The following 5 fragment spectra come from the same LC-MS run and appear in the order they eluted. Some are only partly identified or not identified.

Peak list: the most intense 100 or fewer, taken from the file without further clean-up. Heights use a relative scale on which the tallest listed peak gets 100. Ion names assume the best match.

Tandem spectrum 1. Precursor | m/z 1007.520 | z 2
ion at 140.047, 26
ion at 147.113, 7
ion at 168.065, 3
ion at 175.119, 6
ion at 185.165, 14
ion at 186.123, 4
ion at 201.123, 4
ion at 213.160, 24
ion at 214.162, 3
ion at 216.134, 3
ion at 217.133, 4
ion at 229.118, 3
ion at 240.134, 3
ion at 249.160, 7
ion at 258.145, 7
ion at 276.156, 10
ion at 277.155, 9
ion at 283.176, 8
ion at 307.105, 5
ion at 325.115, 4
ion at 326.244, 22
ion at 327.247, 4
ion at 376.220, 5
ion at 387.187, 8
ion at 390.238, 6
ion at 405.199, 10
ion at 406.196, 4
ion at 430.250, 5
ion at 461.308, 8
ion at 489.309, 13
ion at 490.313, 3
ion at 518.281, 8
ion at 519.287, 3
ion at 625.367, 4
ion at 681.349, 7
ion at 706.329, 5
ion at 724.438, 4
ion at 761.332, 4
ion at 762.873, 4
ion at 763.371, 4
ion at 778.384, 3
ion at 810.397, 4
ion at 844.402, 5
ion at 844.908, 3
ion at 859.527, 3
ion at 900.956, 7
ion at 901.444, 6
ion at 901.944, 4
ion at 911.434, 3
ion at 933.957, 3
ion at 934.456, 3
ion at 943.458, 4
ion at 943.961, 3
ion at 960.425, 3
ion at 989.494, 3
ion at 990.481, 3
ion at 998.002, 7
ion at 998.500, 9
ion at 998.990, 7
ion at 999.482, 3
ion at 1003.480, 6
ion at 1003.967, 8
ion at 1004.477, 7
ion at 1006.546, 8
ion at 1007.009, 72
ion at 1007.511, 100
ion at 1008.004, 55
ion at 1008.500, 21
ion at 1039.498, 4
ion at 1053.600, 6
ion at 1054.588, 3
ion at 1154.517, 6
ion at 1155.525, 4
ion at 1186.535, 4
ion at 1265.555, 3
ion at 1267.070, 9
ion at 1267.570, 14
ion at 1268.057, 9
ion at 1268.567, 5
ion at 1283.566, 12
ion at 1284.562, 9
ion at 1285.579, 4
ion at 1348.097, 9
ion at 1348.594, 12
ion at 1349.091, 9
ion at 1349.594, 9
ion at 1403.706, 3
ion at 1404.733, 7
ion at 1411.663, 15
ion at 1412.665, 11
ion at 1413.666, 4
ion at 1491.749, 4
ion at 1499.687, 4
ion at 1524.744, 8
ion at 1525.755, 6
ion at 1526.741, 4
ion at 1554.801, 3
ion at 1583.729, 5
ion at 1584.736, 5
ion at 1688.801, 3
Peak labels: 147.113 [y1], 276.156 [y2], 405.199 [y3], 518.281 [y4], 681.349 [y5], 810.397 [y6], 911.434 [y7], 1039.498 [y8], 1154.517 [y9], 1283.566 [y10], 1411.663 [y11], 706.329 [y11++], 1524.744 [y12], 762.873 [y12++], 844.402 [y13++], 900.956 [y14++], 213.160 [b2], 326.244 [b3], 489.309 [b4], 859.527 [b7], 933.957 [b15++], 258.145 [y2-H2O], 387.187 [y3-H2O], 1265.555 [y10-H2O], 185.165 [a2], 249.160 [internal LY-CO], 277.155 [internal LY], 376.220 [internal VLY], 390.238 [internal LYL], 406.196 [internal EYL], 214.162 [b2 M+1], 327.247 [b3 M+1], 490.313 [b4 M+1], 519.287 [y4 M+1], 763.371 [y12++ M+1], 844.908 [y13++ M+1], 934.456 [b15++ M+1], 1155.525 [y9 M+1], 1284.562 [y10 M+1], 1412.665 [y11 M+1], 1413.666 [y11 M+2], 1525.755 [y12 M+1]
Sequence: IVLYLKEDQTEYLEEK as its M+1 isotope (confidence 90%)
Mods: none
Molecular formula: C92H145N19O31
Backbone bonds with an ion: 14 of 15

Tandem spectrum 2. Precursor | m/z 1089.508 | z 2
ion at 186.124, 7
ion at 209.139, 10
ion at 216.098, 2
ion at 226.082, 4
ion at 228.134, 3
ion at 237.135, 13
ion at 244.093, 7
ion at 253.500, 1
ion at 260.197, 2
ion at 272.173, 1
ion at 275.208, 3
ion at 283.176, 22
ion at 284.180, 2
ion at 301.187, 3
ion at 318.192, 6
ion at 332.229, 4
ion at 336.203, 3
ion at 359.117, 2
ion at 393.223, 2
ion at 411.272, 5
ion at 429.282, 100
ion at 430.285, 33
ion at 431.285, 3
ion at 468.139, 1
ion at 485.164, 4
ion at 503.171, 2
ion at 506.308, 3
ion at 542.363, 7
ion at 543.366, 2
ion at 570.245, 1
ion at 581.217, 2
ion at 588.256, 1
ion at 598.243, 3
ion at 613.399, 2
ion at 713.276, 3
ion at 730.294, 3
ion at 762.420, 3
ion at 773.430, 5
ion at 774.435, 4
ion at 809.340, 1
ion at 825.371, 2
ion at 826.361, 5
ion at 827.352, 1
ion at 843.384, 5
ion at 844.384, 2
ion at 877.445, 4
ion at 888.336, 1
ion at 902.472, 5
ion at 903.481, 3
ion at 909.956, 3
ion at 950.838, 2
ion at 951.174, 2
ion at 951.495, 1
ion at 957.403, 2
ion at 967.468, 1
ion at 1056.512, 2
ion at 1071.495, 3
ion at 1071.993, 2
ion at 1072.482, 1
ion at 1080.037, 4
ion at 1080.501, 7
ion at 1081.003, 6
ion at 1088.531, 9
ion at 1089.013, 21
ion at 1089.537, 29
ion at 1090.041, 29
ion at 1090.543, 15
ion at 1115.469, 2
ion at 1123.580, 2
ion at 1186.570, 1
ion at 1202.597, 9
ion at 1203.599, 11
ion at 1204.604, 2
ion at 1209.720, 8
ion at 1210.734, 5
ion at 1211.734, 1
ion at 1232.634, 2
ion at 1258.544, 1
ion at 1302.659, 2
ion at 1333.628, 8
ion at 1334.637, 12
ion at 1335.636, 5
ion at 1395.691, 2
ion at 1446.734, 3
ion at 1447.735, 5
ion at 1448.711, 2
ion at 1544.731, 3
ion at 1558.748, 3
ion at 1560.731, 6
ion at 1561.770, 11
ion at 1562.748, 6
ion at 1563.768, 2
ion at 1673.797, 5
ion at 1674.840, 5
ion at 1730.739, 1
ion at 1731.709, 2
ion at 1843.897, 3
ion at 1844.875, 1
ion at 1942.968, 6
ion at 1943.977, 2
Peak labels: 275.208 [y2], 332.229 [y3], 429.282 [y4], 542.363 [y5], 613.399 [y6], 773.430 [y7], 902.472 [y8], 1203.599 [y10], 1334.637 [y11], 1447.735 [y12], 1561.770 [y13], 1674.840 [y14], 909.956 [y16++], 967.468 [y17++], 244.093 [b2], 359.117 [b3], 503.171 [b5], 730.294 [b7], 843.384 [b8], 411.272 [y4-H2O], 1186.570 [y10-NH3], 1544.731 [y13-NH3], 226.082 [b2-H2O], 485.164 [b5-H2O], 598.243 [b6-H2O], 713.276 [b7-NH3], 825.371 [b8-H2O], 826.361 [b8-NH3], 957.403 [b9-NH3], 1730.739 [b15-H2O], 1731.709 [b15-NH3], 216.098 [a2], 1080.501 [parent-NH3++], 186.124 [internal GK], 228.134 [internal LN], 283.176 [internal PGK], 284.180 [internal PGK M+1], 430.285 [y4 M+1], 431.285 [y4 M+2], 543.366 [y5 M+1], 774.435 [y7 M+1], 844.384 [b8 M+1], 903.481 [y8 M+1], 1081.003 [parent-NH3++ M+1], 1204.604 [y10 M+1], 1335.636 [y11 M+1]
Sequence: NEDGSLNLMN(+0.98)WEC(+57.02)AIPGKK as its M+1 isotope (confidence 85%)
Mods: deamidation on N10 and carbamidomethylation on C13
Molecular formula: C92H145N25O32S2
Backbone bonds with an ion: 14 of 18

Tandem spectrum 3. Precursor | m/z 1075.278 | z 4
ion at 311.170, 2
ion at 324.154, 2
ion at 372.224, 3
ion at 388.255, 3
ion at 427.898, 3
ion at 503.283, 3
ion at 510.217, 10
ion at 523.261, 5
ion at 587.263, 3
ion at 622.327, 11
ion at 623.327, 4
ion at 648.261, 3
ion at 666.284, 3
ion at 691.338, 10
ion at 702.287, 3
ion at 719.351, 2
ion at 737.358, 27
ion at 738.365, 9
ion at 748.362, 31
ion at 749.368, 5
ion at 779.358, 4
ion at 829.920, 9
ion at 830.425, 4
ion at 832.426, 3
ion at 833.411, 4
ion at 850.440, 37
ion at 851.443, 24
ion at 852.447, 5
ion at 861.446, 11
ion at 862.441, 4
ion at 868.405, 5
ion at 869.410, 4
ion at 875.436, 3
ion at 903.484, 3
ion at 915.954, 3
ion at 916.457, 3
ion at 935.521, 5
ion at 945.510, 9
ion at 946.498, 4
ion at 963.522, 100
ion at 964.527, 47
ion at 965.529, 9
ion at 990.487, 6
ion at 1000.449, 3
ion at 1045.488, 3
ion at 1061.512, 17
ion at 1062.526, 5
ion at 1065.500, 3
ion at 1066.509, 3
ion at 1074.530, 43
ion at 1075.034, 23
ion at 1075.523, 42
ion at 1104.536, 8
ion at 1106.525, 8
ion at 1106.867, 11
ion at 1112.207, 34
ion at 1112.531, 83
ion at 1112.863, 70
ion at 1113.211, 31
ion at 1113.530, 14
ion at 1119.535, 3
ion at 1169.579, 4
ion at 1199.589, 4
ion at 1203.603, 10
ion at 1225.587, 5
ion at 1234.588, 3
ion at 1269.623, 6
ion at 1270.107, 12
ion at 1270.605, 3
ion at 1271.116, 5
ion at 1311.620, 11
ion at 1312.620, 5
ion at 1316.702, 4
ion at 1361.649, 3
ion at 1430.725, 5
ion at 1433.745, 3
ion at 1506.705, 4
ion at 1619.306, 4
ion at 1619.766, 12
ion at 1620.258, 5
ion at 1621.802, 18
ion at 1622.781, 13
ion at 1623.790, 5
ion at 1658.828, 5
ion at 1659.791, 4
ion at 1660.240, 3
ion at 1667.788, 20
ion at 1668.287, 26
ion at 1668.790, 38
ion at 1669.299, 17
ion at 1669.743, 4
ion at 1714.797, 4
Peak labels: 388.255 [y3], 503.283 [y4], 691.338 [y6], 748.362 [y7], 861.446 [y8], 990.487 [y9], 1061.512 [y10], 1311.620 [y12], 1621.802 [y15], 875.436 [y16++], 1112.531 [y20++], 1234.588 [y22++], 1270.107 [y23++], 1506.705 [y28++], 1619.766 [y30++], 523.261 [b5], 622.327 [b6], 737.358 [b7], 850.440 [b8], 963.522 [b9], 915.954 [b18++], 1619.306 [b30++], 1225.587 [y22-H2O++], 1361.649 [y25-NH3++], 1659.791 [y31-NH3++], 719.351 [b7-H2O], 832.426 [b8-H2O], 833.411 [b8-NH3], 945.510 [b9-H2O], 946.498 [b9-NH3], 1269.623 [b12-NH3], 311.170 [internal PNV], 324.154 [internal PPE], 510.217 [internal PPEAD], 623.327 [b6 M+1], 738.365 [b7 M+1], 749.368 [y7 M+1], 851.443 [b8 M+1], 852.447 [b8 M+2], 916.457 [b18++ M+1], 964.527 [b9 M+1], 965.529 [b9 M+2], 1270.605 [y23++ M+1], 1271.116 [y23++ M+2], 1312.620 [y12 M+1], 1620.258 [y30++ M+1]
Sequence: HSNALVDILPPEADSSIAMLTN(+0.98)EEKPNVSYAEIGGMDIQK (confidence 55%) / HSNALVDILPPEADSSIAMLTNEEKPN(+0.98)VSYAEIGGMDIQK (confidence 35%)

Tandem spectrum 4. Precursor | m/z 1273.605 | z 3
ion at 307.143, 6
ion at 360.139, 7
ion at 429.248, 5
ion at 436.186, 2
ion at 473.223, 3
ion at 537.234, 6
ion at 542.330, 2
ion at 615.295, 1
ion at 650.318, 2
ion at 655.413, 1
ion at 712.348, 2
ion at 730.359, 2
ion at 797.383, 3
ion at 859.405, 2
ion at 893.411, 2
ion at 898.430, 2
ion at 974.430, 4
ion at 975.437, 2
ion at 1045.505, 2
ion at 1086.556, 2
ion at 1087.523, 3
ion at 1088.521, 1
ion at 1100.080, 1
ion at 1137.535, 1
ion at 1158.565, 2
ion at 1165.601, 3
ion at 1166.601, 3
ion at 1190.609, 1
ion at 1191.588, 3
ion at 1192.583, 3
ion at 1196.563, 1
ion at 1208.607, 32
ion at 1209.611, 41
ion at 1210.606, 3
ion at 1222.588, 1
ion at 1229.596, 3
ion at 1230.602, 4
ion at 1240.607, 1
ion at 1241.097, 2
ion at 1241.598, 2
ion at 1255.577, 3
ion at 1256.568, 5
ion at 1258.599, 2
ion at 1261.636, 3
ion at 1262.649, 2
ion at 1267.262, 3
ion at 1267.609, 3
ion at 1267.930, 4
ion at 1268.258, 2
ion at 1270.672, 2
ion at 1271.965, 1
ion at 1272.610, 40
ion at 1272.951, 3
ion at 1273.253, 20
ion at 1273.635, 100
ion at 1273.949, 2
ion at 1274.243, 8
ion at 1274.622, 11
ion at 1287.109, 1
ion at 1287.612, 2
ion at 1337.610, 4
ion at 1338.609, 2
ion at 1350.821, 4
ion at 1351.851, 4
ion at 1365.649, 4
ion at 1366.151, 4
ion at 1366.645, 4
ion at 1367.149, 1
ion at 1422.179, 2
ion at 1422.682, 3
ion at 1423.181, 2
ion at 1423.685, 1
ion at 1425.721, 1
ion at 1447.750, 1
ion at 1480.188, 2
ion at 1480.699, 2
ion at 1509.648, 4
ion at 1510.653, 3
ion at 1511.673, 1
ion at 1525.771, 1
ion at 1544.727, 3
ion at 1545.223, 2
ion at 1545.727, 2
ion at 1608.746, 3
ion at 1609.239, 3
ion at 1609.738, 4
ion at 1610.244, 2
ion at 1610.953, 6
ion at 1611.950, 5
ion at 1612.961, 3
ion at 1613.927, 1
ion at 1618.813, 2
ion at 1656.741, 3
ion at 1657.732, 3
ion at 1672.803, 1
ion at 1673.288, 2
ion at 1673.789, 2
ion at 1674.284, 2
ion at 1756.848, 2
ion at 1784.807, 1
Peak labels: 307.143 [y2], 436.186 [y3], 537.234 [y4], 650.318 [y5], 797.383 [y6], 898.430 [y7], 1045.505 [y8], 1337.610 [y10], 1509.648 [y12], 1656.741 [y13], 1784.807 [y14], 1137.535 [y18++], 1222.588 [y20++], 1365.649 [y24++], 1422.179 [y25++], 1608.746 [y28++], 1672.803 [y29++], 360.139 [b3], 473.223 [b4], 730.359 [b6], 859.405 [b7], 974.430 [b8], 1087.523 [b9], 1240.607 [b23++], 712.348 [b6-H2O], 1267.262 [parent-NH3+++], 975.437 [b8 M+1], 1088.521 [b9 M+1], 1338.609 [y10 M+1], 1366.151 [y24++ M+1], 1366.645 [y24++ M+2], 1367.149 [y24++ M+3], 1422.682 [y25++ M+1], 1423.181 [y25++ M+2], 1423.685 [y25++ M+3], 1510.653 [y12 M+1], 1609.239 [y28++ M+1], 1609.738 [y28++ M+2], 1610.244 [y28++ M+3], 1657.732 [y13 M+1]
Sequence: TEELKEEDIGTGAGLFEVNKFGDEYFTFITEC(+57.02)K as its M+2 isotope (confidence 99%)
Mods: carbamidomethylation on C32
Molecular formula: C171H254N38O59S
Backbone bonds with an ion: 20 of 32

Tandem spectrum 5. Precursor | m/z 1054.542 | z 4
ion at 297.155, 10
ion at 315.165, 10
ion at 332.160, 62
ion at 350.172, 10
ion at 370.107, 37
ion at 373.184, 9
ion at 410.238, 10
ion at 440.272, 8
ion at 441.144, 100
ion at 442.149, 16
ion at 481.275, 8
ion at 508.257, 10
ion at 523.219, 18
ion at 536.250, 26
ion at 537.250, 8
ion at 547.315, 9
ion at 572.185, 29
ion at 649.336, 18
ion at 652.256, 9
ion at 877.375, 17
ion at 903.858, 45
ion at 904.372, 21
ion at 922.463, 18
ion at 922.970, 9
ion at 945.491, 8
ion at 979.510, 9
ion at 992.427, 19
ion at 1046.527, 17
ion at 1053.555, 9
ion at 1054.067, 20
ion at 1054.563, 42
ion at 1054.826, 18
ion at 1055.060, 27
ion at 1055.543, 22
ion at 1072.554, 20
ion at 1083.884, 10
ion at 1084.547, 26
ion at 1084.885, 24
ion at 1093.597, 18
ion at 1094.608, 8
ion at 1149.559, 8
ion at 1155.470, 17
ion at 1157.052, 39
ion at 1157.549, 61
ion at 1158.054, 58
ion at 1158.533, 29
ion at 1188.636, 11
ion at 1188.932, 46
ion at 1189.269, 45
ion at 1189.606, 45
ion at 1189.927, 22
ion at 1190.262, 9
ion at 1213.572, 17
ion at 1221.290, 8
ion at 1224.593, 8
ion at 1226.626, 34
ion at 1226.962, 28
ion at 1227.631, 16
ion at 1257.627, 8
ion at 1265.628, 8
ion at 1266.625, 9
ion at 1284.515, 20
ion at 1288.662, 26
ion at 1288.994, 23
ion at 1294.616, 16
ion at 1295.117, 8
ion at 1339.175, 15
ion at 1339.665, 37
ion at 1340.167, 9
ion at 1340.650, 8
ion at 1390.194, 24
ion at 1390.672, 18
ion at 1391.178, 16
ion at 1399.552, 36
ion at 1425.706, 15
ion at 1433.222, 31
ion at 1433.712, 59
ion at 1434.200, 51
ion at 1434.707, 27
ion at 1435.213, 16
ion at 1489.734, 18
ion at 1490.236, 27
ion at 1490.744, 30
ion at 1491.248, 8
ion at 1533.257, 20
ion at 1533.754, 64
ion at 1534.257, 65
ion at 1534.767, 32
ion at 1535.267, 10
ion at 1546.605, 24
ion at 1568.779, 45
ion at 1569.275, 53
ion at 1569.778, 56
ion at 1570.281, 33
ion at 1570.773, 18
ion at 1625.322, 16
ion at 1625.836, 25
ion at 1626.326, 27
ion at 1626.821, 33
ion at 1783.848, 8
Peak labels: 440.272 [y3], 1093.597 [y10], 547.315 [y10++], 922.463 [y16++], 1265.628 [y21++], 1339.175 [y22++], 1433.222 [y24++], 1489.734 [y25++], 1533.257 [y26++], 1568.779 [y27++], 1625.322 [y28++], 1083.884 [y28+++], 350.172 [b3], 536.250 [b4], 649.336 [b5], 332.160 [b3-H2O], 945.491 [b9-H2O], 508.257 [a4], 315.165 [internal IGGS], 373.184 [internal SVW], 537.250 [b4 M+1], 922.970 [y16++ M+1], 1094.608 [y10 M+1], 1433.712 [y24++ M+1], 1490.236 [y25++ M+1], 1490.744 [y25++ M+2], 1491.248 [y25++ M+3], 1533.754 [y26++ M+1], 1534.257 [y26++ M+2], 1534.767 [y26++ M+3], 1569.275 [y27++ M+1], 1569.778 [y27++ M+2], 1570.281 [y27++ M+3], 1625.836 [y28++ M+1], 1626.326 [y28++ M+2], 1626.821 [y28++ M+3]
Sequence: YSVWIGGSILASLSTFQQMWISKQEYDESGPAIVHRK as its M+3 isotope (confidence 99%)
Mods: none
Molecular formula: C192H291N49O56S
Backbone bonds with an ion: 13 of 36

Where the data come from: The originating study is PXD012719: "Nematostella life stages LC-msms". The material is from Nematostella vectensis. Protein cleavage by trypsin. The peptide ions were fragmented by HCD; the mass spectrometer was Q Exactive.